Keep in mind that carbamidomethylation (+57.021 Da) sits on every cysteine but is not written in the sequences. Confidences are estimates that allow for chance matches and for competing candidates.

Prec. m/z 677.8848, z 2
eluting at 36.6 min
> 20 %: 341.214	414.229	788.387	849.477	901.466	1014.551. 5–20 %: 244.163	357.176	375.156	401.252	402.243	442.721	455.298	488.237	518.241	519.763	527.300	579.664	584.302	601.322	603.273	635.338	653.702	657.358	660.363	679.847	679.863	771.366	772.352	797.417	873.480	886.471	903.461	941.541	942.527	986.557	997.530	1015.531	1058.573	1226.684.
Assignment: KGLDPYNILPPK
Reliability: 99%
Calculated monoisotopic mass: 1353.7656 Da; Share of listed intensity explained: 66%; Backbone bonds with an ion: 6 of 11; Measured neutral mass: 1353.755 Da
What each peak is: {"244.163": "y2", "341.214": "y3", "414.229": "b4", "442.721": "b8-NH3 2+", "771.366": "b7-NH3", "788.387": "b7", "873.480": "a8", "901.466": "b8", "941.541": "y8", "986.557": "a9", "997.530": "b9-NH3", "1014.551": "b9", "1226.684": "y11"}

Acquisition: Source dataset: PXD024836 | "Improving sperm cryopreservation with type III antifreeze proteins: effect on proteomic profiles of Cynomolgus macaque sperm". Cleavage enzyme: trypsin. The mass spectrometer used for acquisition was timsTOF Pro.